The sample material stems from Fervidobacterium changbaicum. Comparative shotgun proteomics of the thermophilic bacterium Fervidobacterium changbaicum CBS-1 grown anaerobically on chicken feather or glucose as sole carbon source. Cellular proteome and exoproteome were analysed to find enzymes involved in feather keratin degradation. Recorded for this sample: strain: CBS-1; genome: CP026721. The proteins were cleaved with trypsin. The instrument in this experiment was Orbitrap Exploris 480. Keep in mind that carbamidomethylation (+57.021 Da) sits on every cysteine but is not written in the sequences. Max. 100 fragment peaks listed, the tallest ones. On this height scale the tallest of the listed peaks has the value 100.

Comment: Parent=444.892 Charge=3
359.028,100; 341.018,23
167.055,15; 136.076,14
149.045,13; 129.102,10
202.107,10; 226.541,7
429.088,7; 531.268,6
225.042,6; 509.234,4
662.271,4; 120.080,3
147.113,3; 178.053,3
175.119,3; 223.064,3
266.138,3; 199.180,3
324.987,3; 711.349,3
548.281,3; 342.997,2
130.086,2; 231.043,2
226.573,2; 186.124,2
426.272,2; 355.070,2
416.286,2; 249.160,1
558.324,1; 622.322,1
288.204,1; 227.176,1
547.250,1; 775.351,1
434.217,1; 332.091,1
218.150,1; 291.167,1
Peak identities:
129.102	y_1-H2O
130.086	y_1-NH3
136.076	Imm-Y
147.113	y_1
291.167	y_3
509.234	y_5
548.281	b_6
558.324	y_6-CH4SO
622.322	y_6
711.349	b_7
Interpretation: KAYGGAYIAM(+15.99)GSK
Certainty: high, 90%
Modified residues: oxidation on M10; Monoisotopic mass: 1331.6544 Da; Intensity explained: 15%; Cleavages seen: 5 of 12; Neutral mass: 1331.654 Da